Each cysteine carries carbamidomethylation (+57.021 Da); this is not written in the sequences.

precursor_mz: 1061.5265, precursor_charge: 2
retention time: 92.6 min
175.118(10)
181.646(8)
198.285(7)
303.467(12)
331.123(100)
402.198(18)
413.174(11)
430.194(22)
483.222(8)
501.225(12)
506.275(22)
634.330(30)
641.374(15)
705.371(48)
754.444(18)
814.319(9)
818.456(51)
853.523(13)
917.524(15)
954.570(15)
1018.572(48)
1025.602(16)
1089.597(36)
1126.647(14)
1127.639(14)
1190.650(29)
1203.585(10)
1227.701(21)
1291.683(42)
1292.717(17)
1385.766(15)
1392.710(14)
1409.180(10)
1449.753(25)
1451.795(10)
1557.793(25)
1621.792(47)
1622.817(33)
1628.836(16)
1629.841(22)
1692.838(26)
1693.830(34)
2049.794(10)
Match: TNDVAGDGTTTATVLAQAM[+15.9949]IR
How sure: secure, 99%
PTMs: oxidation on M19; Chemical formula: C86H148N26O34S; Intensity explained: 77%; Observed mass: 2121.038 Da; Stretches of unproven order: T1-D3, G6-D7, G8-T9, A18-I20
Peak assignments: y1 (175.118); y4 (506.275); y5 (634.330); y6 (705.371); y7 (818.456); y8 (917.524); y9 (1018.572); y10 (1089.597); y11 (1190.650); y12 (1291.683); y14 (1449.753); y16 (1621.792); y17 (1692.838); b3 (331.123); b4 (430.194); b5 (501.225); y6-CH4SO (641.374); y8-CH4SO (853.523); y9-CH4SO (954.570); y10-CH4SO (1025.602); y11-CH4SO (1126.647); y12-CH4SO (1227.701); y14-CH4SO (1385.766); b4-NH3 (413.174); b5-H2O (483.222); b9-NH3 (814.319); a4 (402.198); y17 iso1 (1693.830)

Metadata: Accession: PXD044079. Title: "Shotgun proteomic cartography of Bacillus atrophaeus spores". Derived from Bacillus atrophaeus ATCC 9372. Conditions of this sample: strain: ATCC 9372; material: spores; extract: SDS-PAGE single band, trypsin digest. The protease here was trypsin. Instrument of acquisition: Q Exactive HF.